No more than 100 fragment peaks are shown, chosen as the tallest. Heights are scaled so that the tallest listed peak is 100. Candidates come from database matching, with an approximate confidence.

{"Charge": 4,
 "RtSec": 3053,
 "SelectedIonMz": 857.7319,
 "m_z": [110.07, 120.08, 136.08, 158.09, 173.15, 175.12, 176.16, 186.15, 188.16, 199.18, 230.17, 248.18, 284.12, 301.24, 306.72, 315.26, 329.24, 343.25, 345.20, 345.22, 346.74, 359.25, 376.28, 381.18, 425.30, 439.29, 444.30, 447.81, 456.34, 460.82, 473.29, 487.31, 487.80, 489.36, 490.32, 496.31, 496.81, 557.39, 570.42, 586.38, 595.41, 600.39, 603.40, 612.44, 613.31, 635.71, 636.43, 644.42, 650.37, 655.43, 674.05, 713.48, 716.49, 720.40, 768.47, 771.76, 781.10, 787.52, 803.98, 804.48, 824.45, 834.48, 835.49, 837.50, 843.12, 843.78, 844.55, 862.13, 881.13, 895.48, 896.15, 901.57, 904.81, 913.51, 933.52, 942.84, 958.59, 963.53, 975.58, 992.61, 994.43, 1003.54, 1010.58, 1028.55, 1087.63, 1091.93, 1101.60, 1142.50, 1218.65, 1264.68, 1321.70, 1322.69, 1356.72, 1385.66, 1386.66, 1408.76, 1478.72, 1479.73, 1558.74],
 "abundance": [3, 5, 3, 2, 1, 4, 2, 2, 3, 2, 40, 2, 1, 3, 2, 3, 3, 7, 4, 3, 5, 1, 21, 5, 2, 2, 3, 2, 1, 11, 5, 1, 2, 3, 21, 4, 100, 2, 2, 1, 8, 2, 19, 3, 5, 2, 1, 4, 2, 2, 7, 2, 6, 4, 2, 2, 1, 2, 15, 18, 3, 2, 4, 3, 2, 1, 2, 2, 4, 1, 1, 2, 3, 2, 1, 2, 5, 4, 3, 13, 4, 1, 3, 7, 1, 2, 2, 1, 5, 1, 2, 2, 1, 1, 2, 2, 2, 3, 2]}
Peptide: (+229.16)-ILRPPADPLSK(+229.16)EEDSSFEGGGALLNK(+229.16)
Est. probability: 99%
Backbone bonds with an ion: 16 of 25
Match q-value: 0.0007
Order not fixed by the main ion series: P4-A6, P8-E13, S15-F17
Interpreted peaks: 120.08 is F immonium, 230.17 is cleaved tag, 284.12 is PAD internal, 306.72 is b3++, 315.26 is a1, 343.25 is b1, 346.74 is b4-NH3++, 359.25 is y1-NH3, 376.28 is y1, 381.18 is PPAD internal, 439.29 is b6++, 456.34 is b2, 473.29 is y2-NH3, 487.31 is K(+229.16)E internal, 487.80 is b7-H2O++, 490.32 is y2, 496.81 is b7++, 586.38 is y3-NH3, 595.41 is b3-NH3, 603.40 is y3, 612.44 is b3, 635.71 is b13+++, 655.43 is PLSK(+229.16) internal, 674.05 is b14+++, 716.49 is y4, 781.10 is b17+++, 787.52 is y5, 843.12 is b19+++, 844.55 is y6, 862.13 is b20+++, 881.13 is b21+++, 901.57 is y7, 904.81 is b22+++, 913.51 is PLSK(+229.16)EE internal, 958.59 is y8, 975.58 is b7-NH3, 992.61 is b7, 1010.58 is b14++, 1087.63 is y9, 1218.65 is y19++, 1356.72 is b22++, 1408.76 is y12

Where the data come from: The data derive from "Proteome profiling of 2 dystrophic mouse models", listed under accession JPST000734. Species of origin: Mus musculus. Conditions of this sample: strain: C57BL/6 background; material: tibialis anterior muscle; health: mixed: healthy and Duchenne muscular dystrophy models; multiplexed genotypes: wild type, mdx, mdx52 (3 mice each); fraction: IEF fraction 56. Proteolysis was carried out with trypsin. For these measurements the instrument was Q Exactive and fragmentation was done by HCD.